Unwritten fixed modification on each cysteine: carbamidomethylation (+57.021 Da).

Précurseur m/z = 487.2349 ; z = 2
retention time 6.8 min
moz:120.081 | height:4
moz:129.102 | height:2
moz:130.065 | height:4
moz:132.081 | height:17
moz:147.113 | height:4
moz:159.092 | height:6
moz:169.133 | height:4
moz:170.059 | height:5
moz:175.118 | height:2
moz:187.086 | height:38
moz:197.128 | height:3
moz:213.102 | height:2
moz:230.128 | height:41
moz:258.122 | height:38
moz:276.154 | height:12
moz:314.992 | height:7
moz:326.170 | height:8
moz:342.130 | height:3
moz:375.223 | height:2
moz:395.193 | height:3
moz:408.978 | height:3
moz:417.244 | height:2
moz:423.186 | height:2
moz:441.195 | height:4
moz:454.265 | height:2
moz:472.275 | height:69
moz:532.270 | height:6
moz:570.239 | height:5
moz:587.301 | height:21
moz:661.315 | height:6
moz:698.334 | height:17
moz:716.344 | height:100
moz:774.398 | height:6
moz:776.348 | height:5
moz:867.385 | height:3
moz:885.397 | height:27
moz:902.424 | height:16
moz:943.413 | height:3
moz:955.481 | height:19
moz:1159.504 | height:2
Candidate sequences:
1. AWEDPVEK | 99%
Mods: none
Formula: C44H64N10O15
Calculated monoisotopic mass: 972.4553 Da
Precursor error: -0.0 ppm
Explained intensity: 72%
Cleavages seen: 7 of 7
Order not fixed by the main ion series: none
Interpreted peaks: y6 (716.344); y4 (472.275); a2 (230.128); b2 (258.122); y7-NH3 (885.397); y5 (587.301); y6-H2O (698.334); y7 (902.424); y2 (276.154); internal PVE (326.170); W immonium (159.092); internal PV-CO (169.133); internal EDPV (441.195); y1 (147.113); internal PV (197.128); internal EDP (342.130); y1-H2O (129.102); y3 (375.223); y4-H2O (454.265)

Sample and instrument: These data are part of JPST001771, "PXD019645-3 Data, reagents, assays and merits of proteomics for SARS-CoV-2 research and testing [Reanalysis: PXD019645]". Recorded for this sample: material: cells. For digestion, trypsin was used. Mass spectrometer: Orbitrap Fusion Lumos.